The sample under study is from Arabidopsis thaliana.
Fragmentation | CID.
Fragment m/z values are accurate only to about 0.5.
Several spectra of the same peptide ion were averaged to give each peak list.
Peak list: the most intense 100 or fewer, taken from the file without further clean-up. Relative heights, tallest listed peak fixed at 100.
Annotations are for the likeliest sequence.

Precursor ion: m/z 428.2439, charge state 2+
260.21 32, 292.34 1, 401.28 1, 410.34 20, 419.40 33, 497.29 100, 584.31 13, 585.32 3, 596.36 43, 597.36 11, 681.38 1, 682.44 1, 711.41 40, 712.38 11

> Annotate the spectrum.
y5 497.29, y6 596.36, p-18^2 419.40, b1 260.21, b5 584.31, y6 13C 597.36, b5 13C 585.32, b6 681.38

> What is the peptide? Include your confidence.
[iTRAQ4plex]-DVPGAPR
Certainty: firm, 98%
Next best: nothing close